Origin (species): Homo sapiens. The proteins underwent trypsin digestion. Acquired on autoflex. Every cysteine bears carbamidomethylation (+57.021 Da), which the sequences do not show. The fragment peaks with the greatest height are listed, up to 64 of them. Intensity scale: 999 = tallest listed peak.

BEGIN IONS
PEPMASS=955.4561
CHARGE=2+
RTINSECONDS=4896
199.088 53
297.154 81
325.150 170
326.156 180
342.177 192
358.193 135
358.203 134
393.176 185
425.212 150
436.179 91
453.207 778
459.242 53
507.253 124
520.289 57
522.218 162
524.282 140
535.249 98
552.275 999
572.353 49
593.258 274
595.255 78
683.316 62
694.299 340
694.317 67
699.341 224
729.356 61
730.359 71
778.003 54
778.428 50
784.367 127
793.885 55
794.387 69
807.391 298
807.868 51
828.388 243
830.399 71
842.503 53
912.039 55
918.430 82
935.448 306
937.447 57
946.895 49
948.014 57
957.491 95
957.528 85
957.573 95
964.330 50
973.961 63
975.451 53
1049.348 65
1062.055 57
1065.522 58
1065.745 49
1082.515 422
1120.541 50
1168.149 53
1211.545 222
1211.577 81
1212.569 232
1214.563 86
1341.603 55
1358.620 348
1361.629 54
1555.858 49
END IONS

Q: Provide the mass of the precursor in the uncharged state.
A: The m/z less the proton mass (1.00728), all multiplied by 2, is 1908.898 Da.

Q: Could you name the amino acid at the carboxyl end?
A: Residue: lysine (K).

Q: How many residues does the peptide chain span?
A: Residue count: 16.

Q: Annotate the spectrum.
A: 393.18 -> y(3) +DMK, 522.22 -> y(4) +E, 593.26 -> y(5) +A, 694.30 -> y(6) +T, 807.39 -> y(7) +L, 935.45 -> y(8) +Q, 1082.52 -> y(9) +F, 1358.62 -> y(11) +FE, 729.36 -> y(12)(2+) +V, 325.15 -> b(3) +[Gln->pyro-Glu]-QNV, 453.21 -> b(4) +Q, 552.28 -> b(5) +V, 699.34 -> b(6) +F, 828.39 -> b(7) +E, 975.45 -> b(8) +F, 918.43 -> y(8)-NH3, 1341.60 -> y(11)-NH3, 784.37 -> y(13)-H2O(2+), 436.18 -> b(4)-NH3, 535.25 -> b(5)-NH3, 297.15 -> a(3), 425.21 -> a(4), 524.28 -> a(5), 342.18 -> NVQ internal

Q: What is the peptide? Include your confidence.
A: [Gln->pyro-Glu]-QNVQVFEFQLTAEDMK
Confidence: secure, 99%